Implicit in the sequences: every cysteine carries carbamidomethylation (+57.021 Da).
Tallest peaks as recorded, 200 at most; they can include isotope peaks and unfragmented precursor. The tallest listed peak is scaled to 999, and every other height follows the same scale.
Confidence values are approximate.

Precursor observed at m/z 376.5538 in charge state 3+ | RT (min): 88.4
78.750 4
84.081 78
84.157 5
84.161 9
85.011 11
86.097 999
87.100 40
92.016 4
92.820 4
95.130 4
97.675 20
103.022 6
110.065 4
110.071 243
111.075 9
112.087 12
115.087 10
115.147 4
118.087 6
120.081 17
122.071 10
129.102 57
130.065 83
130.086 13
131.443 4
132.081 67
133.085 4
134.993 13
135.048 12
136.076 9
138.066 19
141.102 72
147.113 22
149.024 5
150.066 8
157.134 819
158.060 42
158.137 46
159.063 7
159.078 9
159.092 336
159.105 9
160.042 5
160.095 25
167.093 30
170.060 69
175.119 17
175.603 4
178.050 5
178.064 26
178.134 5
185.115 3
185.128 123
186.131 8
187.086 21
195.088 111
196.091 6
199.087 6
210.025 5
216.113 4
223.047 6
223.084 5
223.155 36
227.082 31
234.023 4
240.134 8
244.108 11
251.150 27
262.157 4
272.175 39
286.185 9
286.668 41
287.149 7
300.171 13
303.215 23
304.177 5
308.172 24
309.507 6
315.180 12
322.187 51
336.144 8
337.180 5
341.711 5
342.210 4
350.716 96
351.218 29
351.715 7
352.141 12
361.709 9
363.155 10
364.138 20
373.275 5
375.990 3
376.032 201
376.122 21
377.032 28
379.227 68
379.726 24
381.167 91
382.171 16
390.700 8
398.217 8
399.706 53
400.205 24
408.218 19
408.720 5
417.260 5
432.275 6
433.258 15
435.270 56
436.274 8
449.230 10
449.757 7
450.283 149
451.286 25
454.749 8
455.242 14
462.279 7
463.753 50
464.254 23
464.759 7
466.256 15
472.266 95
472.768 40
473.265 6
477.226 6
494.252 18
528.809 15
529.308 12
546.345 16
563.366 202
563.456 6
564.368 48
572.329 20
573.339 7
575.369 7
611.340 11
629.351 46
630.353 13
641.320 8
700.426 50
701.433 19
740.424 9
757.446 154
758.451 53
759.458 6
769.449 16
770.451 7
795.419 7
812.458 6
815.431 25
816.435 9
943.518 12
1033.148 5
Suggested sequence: ALWGHIFRK
Confidence: 0.99
Formula: C55H82N16O10 | Mass error: -0.4 ppm | Explained intensity: 75% | Protein match: Uncharacterized protein (LtaPh_3028900, A0A640KMF6) | Position in protein: 264-272 | Organism: Leishmania tarentolae | Precursor neutral mass: 1126.640 Da | Order taken from the database: none
Peak annotations:
| m/z | ion |
|---|---|
| 86.097 | immonium L/I |
| 157.134 | a2 |
| 159.092 | immonium W |
| 110.071 | immonium H |
| 563.366 | y4 |
| 757.446 | y6 |
| 450.283 | y3 |
| 185.128 | b2 |
| 195.088 | int. GH |
| 350.716 | y5++ |
| 472.266 | y7++ |
| 381.167 | int. WGH |
| 84.081 | immonium K-NH3 |
| 379.227 | y6++ |
| 129.102 | y1-H2O |
| 758.451 | y6 isotope |
| 463.753 | y7-NH3++ |
| 700.426 | y5 |
| 564.368 | y4 isotope |
| 158.137 | a2 isotope |
| 472.768 | y7++ isotope |
| 87.100 | immonium L/I isotope |
| 272.175 | int. LW-CO |
| 223.155 | int. HI-CO |
| 167.093 | int. GH-CO |
| 351.218 | y5++ isotope |
| 251.150 | int. HI |
| 451.286 | y3 isotope |
| 160.095 | immonium W isotope |
| 379.726 | y6++ isotope |
| 308.172 | int. GHI |
| 464.254 | y7-NH3++ isotope |
| 303.215 | y2 |
| 147.113 | y1 |
| 701.433 | y5 isotope |
| 494.252 | int. LWGH |
| 120.081 | immonium F |
| 546.345 | y4-NH3 |
| 382.171 | int. WGH isotope |
| 528.809 | y8++ |
| 433.258 | y3-NH3 |
| 455.242 | int. GHIF |
| 300.171 | int. LW |
| 130.086 | y1-NH3 |
| 112.087 | immonium R-NH3 |
| 315.180 | y7+++ |
| 529.308 | y8++ isotope |
| 943.518 | y7 |
| 244.108 | int. WG |
| 111.075 | immonium H isotope |
| 740.424 | y6-NH3 |
| 286.185 | y2-NH3 |
| 398.217 | int. HIF |
| 186.131 | b2 isotope |
| 464.759 | y7-NH3++ 2nd isotope |
| 759.458 | y6 2nd isotope |
| 196.091 | int. GH isotope |
| 432.275 | y3-H2O |
| 304.177 | int. FR |
| 417.260 | int. IFR |
| 216.113 | int. WG-CO |

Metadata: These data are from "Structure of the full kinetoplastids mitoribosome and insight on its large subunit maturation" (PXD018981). The study's record names Leishmania tarentolae and Trypanosoma cruzi cruzi. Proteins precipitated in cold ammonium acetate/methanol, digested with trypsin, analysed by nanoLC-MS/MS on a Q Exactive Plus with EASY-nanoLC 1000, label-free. Enzyme: trypsin. These are HCD spectra.